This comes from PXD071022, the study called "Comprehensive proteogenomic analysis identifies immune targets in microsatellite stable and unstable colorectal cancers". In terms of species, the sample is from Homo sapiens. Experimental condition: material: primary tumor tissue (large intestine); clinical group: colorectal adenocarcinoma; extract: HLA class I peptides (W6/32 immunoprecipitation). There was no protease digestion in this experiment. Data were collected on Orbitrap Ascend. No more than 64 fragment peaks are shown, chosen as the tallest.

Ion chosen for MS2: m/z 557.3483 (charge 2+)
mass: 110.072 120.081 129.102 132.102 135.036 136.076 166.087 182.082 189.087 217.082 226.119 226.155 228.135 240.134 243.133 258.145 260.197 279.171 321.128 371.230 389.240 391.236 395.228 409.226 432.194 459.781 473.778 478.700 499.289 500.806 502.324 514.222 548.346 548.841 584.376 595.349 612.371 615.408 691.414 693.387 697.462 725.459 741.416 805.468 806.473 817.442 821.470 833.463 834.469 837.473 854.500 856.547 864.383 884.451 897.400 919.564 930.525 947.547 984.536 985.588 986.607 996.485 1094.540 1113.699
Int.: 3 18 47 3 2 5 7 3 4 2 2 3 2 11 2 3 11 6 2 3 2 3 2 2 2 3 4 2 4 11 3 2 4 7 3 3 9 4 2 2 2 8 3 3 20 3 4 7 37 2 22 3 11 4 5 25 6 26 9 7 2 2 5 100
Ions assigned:
132.10: y1
260.20: y2
389.24: y3
502.32: y4
615.41: y5
856.55: y7
985.59: y8
258.15: b2
499.29: b4
612.37: b5
725.46: b6
854.50: b7
371.23: y3-H2O
240.13: b2-H2O
595.35: b5-NH3
837.47: b7-NH3
584.38: a5
697.46: a6
548.35: prec-H2O^2
Putative IDs:
1. KEQIILEKL	0.99
PTMs: none | Elemental formula: C51H92N12O15 | Intensity explained: 20% | Bonds covered: 7 of 8 | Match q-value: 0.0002 | Source protein: PALM2-AKAP2 fusion protein (PALM2AKAP2, Q9Y2D5)